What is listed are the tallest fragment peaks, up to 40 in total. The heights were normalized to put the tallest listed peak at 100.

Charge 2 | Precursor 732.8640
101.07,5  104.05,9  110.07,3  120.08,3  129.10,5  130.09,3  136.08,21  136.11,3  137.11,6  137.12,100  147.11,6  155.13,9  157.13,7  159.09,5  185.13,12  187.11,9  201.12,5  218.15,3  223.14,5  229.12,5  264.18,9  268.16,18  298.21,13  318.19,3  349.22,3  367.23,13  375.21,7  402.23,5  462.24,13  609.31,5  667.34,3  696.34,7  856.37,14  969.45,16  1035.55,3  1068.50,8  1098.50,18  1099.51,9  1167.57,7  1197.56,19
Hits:
  MK[Label:13C(6)15N(2)]VELC[Carbamidomethyl]SFSGYK[Label:13C(6)15N(2)] [very high, 99%]
Modified residues: a heavy SILAC label on K2, carbamidomethylation on C6 and a heavy SILAC label on K12
Chemical formula: C52[13C]12H101N11[15N]4O19S2
Calculated mass: 1463.7124 Da
Mass error: +0.7 ppm
Cleavages seen: 11 of 11
Protein match: Large ribosomal subunit protein eL24 (RPL24, P83731)
Position in protein: 1-12
Precursor neutral mass: 1463.713 Da
Identified fragments:
m/z 155.13: y1+
m/z 318.19: y2+
m/z 375.21: y3+
m/z 462.24: y4+
m/z 609.31: y5+
m/z 696.34: y6+
m/z 856.37: y7+
m/z 969.45: y8+
m/z 1098.50: y9+
m/z 1197.56: y10+
m/z 667.34: y11++
m/z 268.16: b2+
m/z 367.23: b3+
m/z 137.12: y1-H2O+
m/z 349.22: b3-H2O+
m/z 201.12: internal VE-CO
m/z 229.12: internal VE
m/z 104.05: immonium M
m/z 120.08: immonium F
m/z 136.08: immonium Y

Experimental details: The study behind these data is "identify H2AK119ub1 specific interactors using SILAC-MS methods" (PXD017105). Origin (species): Homo sapiens. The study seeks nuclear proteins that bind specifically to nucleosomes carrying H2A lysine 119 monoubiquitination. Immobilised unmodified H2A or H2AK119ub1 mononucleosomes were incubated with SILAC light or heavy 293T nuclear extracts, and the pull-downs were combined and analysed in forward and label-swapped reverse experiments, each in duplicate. Sample conditions: strain: HEK293T; material: nuclear extract pull-down; extract: mononucleosome pull-down, in-gel digest; bait: H2AK119ub1 mononucleosome and unmodified H2A mononucleosome mixed. Digestion enzyme: trypsin. How were the spectra acquired? On Q Exactive, using HCD.